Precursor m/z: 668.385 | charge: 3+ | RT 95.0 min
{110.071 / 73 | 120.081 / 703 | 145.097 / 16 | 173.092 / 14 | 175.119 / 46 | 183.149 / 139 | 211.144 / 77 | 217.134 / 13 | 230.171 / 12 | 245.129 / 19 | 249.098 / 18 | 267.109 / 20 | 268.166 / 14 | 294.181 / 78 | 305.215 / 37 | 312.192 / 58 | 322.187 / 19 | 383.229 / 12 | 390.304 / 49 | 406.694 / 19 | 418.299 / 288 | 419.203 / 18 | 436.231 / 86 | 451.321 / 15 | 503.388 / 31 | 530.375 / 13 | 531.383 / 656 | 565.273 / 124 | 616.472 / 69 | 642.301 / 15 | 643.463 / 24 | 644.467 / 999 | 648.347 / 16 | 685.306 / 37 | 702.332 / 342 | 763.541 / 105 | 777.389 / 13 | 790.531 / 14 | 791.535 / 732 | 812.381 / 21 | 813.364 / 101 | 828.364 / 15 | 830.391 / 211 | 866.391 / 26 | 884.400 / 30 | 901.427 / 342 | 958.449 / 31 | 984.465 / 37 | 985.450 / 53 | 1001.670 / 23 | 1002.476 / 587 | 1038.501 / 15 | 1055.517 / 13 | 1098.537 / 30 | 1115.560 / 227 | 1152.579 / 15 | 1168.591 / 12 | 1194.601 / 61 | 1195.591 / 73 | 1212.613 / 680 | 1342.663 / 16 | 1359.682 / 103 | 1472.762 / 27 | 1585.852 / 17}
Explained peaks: 175.119 -> y1 +R, 322.187 -> y2 +F, 436.231 -> y3 +N, 565.273 -> y4 +E, 702.332 -> y5 +H, 830.391 -> y6 +Q, 901.427 -> y7 +A, 1002.476 -> y8 +T, 1115.560 -> y9 +L, 1212.613 -> y10 +P, 1359.682 -> y11 +F, 1472.762 -> y12 +L, 1585.852 -> y13 +L, 418.299 -> b1 +(tmtpro)-L, 531.383 -> b2 +L, 644.467 -> b3 +L, 791.535 -> b4 +F, 1001.670 -> b6 +PL, 419.203 -> y3-NH3, 685.306 -> y5-NH3, 812.381 -> y6-H2O, 813.364 -> y6-NH3, 406.694 -> y6-H2O++, 884.400 -> y7-NH3, 984.465 -> y8-H2O, 985.450 -> y8-NH3, 1098.537 -> y9-NH3, 1194.601 -> y10-H2O, 1195.591 -> y10-NH3, 1342.663 -> y11-NH3, 390.304 -> a1, 503.388 -> a2, 616.472 -> a3, 763.541 -> a4, 145.097 -> int(TA-CO), 173.092 -> int(TA), 183.149 -> int(PL-CO), 211.144 -> int(PL), 217.134 -> int(FP-CO), 245.129 -> int(FP), 249.098 -> int(HE-H2O), 267.109 -> int(HE), 294.181 -> int(PLT-H2O), 312.192 -> int(PLT), 383.229 -> int(PLTA), 648.347 -> int(PLTAQH), 110.071 -> immonium H, 120.081 -> immonium F, 305.215 -> intact tag
Sequence: (tmtpro)-LLLFPLTAQHENFR
Match probability: 99%
Competing matches: -
Modifications: a TMTpro tag on the N-terminus; Formula: C88[13C]7H148N22[15N]2O23; Theoretical neutral mass: 2002.1325 Da; Bond coverage: 13 of 13; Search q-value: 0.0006; Source protein: Ubiquitin carboxyl-terminal hydrolase isozyme L1 (Uchl1, Q00981); Taxon: Rattus norvegicus; Measured neutral mass: 2002.133 Da; Cleavage: one end was not made by the enzyme; Residues whose order the peaks leave open: none

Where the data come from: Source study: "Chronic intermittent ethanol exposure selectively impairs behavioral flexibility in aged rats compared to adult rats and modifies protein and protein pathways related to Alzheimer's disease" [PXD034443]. The sample was obtained from Rattus norvegicus. Conditions of this sample: material: hippocampus; time: young adult (8 weeks old at start); tmt mix: ethanol gavage and water gavage rats; fraction: 3. Digestion enzyme: trypsin. Analysis was carried out on Q Exactive HF.